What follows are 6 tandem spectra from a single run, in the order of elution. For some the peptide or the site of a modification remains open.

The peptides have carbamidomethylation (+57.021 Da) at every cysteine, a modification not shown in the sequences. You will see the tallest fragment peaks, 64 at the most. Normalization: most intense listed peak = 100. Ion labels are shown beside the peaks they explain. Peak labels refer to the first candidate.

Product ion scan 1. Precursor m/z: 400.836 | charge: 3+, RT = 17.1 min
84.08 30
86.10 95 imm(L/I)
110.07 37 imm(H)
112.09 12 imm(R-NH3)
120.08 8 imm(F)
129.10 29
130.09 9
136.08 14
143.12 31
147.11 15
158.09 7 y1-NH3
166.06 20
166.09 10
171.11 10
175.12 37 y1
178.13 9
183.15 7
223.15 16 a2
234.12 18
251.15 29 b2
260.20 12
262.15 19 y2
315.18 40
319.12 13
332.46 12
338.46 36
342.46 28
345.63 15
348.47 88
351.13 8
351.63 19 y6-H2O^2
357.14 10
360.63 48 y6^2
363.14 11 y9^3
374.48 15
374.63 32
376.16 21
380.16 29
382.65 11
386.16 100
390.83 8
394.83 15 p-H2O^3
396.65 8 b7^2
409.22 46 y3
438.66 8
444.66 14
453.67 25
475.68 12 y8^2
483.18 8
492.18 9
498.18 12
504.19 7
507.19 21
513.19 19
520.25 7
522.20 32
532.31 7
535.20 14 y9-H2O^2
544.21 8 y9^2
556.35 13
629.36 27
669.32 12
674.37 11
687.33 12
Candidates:
1) LHTESGEFSR with a calcium ion in place of two protons (+37.947 Da); the site is not settled [0.90]
Protein: Myosin-4 (Myh4, Q5SX39)

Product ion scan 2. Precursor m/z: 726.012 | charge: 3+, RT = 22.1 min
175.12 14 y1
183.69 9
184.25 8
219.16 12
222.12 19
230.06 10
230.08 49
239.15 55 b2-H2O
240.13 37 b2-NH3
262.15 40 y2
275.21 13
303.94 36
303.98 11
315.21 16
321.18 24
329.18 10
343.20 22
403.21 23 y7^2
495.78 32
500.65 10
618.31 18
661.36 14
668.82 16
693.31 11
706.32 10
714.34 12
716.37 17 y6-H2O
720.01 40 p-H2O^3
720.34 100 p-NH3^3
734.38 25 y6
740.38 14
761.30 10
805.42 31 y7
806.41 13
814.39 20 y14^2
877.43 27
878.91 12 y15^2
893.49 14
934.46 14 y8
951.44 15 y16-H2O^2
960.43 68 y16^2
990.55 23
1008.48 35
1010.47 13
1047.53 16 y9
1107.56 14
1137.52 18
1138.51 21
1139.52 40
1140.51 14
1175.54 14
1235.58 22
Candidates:
1) QKYEETQAELEASQKESR and a sodium ion in place of a proton (+21.982 Da), position not fixed by the fragments [0.90]
Protein: Myosin-4 (Myh4, Q5SX39)

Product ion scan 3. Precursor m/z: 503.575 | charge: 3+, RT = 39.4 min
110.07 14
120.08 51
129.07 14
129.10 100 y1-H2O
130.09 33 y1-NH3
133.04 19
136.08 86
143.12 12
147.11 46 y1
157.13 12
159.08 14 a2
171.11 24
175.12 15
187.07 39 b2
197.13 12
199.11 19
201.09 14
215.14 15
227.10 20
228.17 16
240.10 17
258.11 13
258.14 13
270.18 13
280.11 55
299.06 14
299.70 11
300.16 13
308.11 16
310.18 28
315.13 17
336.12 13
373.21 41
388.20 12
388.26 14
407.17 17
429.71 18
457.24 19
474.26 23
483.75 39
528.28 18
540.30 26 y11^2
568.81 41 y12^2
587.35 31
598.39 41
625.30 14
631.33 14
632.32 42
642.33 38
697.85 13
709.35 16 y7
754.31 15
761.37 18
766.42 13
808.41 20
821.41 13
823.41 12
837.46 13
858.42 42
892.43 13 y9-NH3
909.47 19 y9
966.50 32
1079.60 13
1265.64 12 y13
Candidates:
1) DAGEGGLSLAVEGPSK with a sodium ion in place of a proton (+21.982 Da) (unlocalised) [0.40]
2) none of these [0.60]

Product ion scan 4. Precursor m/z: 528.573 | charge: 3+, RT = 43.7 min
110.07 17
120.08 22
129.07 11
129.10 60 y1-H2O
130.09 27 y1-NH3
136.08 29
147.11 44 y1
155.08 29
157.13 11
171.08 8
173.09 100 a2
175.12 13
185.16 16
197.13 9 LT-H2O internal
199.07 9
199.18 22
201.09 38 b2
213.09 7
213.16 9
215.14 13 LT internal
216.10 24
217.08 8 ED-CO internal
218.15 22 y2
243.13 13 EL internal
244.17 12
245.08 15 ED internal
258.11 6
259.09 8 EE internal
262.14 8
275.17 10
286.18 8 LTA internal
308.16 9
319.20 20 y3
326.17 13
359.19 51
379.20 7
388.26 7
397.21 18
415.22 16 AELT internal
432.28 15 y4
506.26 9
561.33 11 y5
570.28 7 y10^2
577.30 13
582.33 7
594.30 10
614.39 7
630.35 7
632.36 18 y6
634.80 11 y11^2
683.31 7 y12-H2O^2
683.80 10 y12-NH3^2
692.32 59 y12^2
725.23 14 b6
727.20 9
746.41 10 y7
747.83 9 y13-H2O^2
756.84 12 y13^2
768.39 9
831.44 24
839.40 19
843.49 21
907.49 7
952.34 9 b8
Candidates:
1) AEDEEEINAELTAK with a sodium ion in place of a proton (+21.982 Da); the site is not settled [0.90]

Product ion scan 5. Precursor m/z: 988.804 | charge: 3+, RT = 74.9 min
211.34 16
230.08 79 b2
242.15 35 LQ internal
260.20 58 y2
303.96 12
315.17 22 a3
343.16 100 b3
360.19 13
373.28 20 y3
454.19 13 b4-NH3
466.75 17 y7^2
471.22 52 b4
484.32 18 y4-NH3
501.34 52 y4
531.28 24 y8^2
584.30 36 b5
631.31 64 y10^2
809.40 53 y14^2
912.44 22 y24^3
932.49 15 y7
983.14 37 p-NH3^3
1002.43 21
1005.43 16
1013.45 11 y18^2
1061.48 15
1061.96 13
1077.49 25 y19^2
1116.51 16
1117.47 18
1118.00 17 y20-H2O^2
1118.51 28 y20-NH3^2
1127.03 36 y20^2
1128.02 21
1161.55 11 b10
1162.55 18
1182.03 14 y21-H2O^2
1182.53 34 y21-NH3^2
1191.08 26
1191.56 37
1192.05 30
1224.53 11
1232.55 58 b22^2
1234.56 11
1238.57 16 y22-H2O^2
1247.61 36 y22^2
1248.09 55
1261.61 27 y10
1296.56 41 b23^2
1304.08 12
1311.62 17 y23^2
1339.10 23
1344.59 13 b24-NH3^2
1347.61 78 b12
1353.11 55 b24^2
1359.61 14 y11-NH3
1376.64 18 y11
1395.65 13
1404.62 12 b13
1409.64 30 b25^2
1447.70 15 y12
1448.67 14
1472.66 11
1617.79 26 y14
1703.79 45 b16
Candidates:
1) NDLQLQVQAEADGLADAEERCDQLIK with a sodium ion in place of a proton (+21.982 Da) (unlocalised) [0.90]
Protein: Myosin-4 (Myh4, Q5SX39)

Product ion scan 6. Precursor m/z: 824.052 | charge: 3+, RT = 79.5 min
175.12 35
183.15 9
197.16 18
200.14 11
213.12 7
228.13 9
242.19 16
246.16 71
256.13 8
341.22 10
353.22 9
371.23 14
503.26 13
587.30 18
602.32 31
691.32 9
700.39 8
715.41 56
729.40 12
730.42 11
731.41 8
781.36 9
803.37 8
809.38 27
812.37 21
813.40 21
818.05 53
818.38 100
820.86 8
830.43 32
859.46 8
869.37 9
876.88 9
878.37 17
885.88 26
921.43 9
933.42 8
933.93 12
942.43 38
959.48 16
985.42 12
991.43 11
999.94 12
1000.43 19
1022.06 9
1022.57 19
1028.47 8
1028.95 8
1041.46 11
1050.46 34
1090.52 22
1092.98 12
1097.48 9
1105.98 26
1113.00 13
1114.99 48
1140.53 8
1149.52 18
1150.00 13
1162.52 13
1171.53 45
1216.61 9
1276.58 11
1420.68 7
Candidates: no peptide assigned

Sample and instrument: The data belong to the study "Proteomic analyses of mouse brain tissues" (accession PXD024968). Taxon: Mus musculus. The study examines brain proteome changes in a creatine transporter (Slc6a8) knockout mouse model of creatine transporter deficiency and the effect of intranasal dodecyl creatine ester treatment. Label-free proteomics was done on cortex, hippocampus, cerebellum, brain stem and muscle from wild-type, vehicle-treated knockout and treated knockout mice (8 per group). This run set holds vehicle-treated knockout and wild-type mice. Enzyme used for proteolysis: trypsin. Instrument used: Q Exactive HF. Fragmentation used: HCD.